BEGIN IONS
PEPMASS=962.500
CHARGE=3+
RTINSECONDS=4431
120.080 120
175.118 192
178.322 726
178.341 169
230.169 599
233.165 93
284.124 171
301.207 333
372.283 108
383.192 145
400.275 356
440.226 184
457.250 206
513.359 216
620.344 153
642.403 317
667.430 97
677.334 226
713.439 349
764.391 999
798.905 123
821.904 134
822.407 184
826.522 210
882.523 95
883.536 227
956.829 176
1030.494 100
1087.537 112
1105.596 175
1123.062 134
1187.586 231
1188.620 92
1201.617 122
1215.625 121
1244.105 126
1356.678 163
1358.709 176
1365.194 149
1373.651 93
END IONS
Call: (+229.16)-AVLEALGSC(+57.02)LN(+0.98)NK(+229.16)YSEGYPGQR
Certainty: probable
Calculated mass: 2884.4795 Da
Share of listed intensity explained: 61%
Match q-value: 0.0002
Protein's organism: Homo sapiens
Observed mass: 2884.478 Da
Fragment ions: 175.118 (y1 +R), 457.250 (y4 +PGQ), 677.334 (y6 +GY), 764.391 (y11²⁺), 821.904 (y12²⁺ +N(+0.98)), 1030.494 (y16²⁺), 301.207 (b1 +(+229.16)-A), 400.275 (b2 +V), 513.359 (b3 +L), 642.403 (b4 +E), 713.439 (b5 +A), 826.522 (b6 +L), 883.536 (b7 +G), 1358.709 (b11), 440.226 (y4-NH3), 372.283 (a2), 956.829 (precursor-NH3³⁺), 230.169 (intact tag), 822.407 (y12²⁺ 13C)

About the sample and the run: The sample was obtained from Homo sapiens. Proteins extracted in 8 M urea, reduced, alkylated, trypsin digested 14 h, TMT sixplex labelled, pooled, desalted, HPLC fractionated; nano-LC-MS/MS on Orbitrap Fusion Lumos in data-dependent acquisition. Sample details: material: cultured cells. The peptides come from proteins digested with trypsin. Fragmentation: HCD; instrument: Orbitrap Fusion Lumos.